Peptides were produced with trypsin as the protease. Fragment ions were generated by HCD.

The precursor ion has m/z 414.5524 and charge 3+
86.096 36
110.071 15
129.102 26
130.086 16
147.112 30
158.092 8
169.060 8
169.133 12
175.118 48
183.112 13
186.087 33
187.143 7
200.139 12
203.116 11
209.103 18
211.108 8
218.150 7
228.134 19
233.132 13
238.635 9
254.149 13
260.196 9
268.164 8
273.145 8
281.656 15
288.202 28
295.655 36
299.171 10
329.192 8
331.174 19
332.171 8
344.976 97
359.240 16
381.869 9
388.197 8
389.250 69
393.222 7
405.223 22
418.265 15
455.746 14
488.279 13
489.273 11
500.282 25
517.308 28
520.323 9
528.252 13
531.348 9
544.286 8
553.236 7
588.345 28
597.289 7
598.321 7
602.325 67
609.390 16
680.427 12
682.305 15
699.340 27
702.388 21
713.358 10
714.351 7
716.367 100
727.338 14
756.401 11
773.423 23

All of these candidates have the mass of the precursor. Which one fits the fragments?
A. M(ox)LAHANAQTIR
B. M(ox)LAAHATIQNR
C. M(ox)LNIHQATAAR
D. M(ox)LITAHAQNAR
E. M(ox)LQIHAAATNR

The answer is A, M(ox)LAHANAQTIR.

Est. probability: 99%
Annotated peaks: 389.250: y3; 175.118: y1; 86.096: immonium L/I; 517.308: y4; 588.345: y5; 288.202: y2; 500.282: y4-17; 773.423: y7; 405.223: b4-64; 702.388: y6; 110.071: immonium H; 455.746: y8(2+); 233.132: a2; 756.401: y7-17; 268.164: b3-64; 158.092: y1-17; 393.222: p-64(3+)